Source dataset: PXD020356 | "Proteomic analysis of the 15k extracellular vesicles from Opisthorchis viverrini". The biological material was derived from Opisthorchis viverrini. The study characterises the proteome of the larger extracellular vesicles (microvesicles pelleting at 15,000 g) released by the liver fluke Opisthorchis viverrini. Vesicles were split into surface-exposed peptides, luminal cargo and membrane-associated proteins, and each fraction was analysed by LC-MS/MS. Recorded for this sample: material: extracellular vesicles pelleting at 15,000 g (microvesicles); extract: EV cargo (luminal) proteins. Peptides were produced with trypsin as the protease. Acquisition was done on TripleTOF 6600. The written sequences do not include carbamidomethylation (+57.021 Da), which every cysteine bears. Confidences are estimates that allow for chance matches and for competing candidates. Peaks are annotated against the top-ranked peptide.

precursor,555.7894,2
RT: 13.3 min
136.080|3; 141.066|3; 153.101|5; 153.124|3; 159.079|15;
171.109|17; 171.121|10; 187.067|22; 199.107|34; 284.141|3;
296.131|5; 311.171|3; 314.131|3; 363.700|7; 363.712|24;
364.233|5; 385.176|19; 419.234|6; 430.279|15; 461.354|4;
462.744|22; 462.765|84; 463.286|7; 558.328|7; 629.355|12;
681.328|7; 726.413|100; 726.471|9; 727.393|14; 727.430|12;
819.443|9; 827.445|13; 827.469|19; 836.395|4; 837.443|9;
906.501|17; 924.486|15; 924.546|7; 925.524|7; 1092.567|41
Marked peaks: 558.328: y5; 629.355: y6; 726.413: y7; 363.712: y7(2+); 827.469: y8; 462.765: y9(2+); 385.176: b4; 681.328: b7; 906.501: y9-H2O; 159.079: a2; 199.107: internal PT
Sequence: ADPTPAQPSVK 99%
Mass error: -6.7 ppm; Backbone bonds with an ion: 6 of 10; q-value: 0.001; Precursor neutral mass: 1109.564 Da; Stretches of unproven order: A1-D2, P8-K11